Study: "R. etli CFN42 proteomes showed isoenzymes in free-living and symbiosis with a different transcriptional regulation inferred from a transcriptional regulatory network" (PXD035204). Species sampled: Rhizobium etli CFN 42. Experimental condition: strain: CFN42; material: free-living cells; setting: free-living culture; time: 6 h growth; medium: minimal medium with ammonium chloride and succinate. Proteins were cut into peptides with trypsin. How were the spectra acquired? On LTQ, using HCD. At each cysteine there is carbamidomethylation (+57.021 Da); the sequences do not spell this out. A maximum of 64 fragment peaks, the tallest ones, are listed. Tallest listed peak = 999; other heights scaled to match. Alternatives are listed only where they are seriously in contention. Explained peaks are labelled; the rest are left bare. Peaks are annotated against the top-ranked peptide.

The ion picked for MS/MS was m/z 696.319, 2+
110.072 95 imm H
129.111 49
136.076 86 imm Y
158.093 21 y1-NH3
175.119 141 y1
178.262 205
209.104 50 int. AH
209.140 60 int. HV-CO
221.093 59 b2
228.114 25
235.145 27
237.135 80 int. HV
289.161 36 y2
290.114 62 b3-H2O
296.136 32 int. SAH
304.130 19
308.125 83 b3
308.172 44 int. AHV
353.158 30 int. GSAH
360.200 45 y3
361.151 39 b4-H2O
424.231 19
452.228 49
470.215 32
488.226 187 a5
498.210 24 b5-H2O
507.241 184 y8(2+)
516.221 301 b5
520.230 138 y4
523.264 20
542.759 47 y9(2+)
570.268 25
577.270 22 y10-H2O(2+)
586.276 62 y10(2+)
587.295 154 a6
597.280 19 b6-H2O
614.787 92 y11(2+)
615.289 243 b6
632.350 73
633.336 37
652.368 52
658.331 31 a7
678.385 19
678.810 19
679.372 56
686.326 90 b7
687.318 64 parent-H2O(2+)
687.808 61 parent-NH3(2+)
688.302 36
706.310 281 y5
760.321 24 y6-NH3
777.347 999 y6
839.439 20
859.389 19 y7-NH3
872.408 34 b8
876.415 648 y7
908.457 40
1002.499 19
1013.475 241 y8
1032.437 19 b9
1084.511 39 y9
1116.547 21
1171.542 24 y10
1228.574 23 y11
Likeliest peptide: YGSAHVAWCANR - almost certain
Mods: only the fixed ones | Backbone bonds with an ion: 11 of 11 | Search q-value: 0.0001 | Species: Rhizobium etli | Neutral mass: 1390.623 Da | Order not shown by the fragments: none